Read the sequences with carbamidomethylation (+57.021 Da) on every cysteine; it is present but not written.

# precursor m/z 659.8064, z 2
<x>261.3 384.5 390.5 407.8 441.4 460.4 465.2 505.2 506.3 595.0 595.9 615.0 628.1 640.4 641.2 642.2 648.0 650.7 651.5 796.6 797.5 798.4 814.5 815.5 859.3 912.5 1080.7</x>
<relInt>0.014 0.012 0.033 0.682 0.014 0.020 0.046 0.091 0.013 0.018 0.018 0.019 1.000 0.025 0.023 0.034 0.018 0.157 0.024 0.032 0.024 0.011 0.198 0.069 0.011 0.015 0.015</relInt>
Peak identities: b2 (261.3), y6 2+ (407.8), y3 (460.4), y7 2+ (465.2), b4 (505.2), b4 M+1 (506.3), parent-H2O 2+ (650.7), y6-H2O (796.6), y6 (814.5), y6 M+1 (815.5)
Top hit: M(+15.99)LEDPQERER
Confidence: 0.90
Could also be: none
PTMs: oxidation on M1
Molecular formula: C52H87N17O21S
Precursor mass error: -0.1 ppm
Share of listed intensity explained: 50%
Cleavages seen: 4 of 9
Protein: Probable ATP-dependent RNA helicase DDX23 (DDX23, Q9BUQ8)
Protein positions: 205-214
Protein's organism: Homo sapiens
Neutral mass: 1317.598 Da

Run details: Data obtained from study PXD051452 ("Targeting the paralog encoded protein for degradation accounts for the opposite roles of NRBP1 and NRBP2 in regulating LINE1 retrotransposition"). The sample derives from Homo sapiens. Conditions of this sample: strain: MCF-7; material: cells; extract: immunoprecipitate, in-gel trypsin digest. Protease for the digest: trypsin. The fragment scans are low resolution (about ±0.5 m/z).